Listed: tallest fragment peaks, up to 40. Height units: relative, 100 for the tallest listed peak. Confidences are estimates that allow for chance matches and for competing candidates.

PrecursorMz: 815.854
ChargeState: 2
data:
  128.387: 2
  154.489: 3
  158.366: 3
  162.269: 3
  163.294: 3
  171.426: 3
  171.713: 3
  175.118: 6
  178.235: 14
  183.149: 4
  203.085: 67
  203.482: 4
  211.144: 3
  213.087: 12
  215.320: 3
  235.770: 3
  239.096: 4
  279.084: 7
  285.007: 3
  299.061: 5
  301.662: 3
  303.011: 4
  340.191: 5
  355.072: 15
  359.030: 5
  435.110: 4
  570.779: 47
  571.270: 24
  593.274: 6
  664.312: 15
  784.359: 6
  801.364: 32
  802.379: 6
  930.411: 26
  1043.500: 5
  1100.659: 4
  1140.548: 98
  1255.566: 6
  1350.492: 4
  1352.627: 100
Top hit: MM[+15.9949]PDPLEHATGMER
How sure: toss-up
Alternative assignments: M[+15.9949]MPDPLEHATGMER, toss-up
Localization is not certain.
Observed mass: 1629.693 Da
Explained peaks (top candidate):
* 1352.627 = y12
* 1140.548 = y10
* 570.779 = y10^2
* 801.364 = y7
* 930.411 = y8
* 664.312 = y6
* 213.087 = internal PD
* 279.084 = b2
* 1255.566 = y11
* 175.118 = y1
* 593.274 = y5
* 1043.500 = y9
* 183.149 = internal PL-CO
* 211.144 = internal PL

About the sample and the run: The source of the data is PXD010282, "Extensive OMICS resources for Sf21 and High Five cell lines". Species in the dataset: Spodoptera frugiperda and Trichoplusia ni. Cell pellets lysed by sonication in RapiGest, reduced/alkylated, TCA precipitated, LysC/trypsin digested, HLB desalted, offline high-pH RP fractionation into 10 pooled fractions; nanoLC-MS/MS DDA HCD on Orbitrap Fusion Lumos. The digestion used trypsin. These are deconvoluted peaks, so an ion of higher charge, the precursor included, can appear at its 1+ m/z.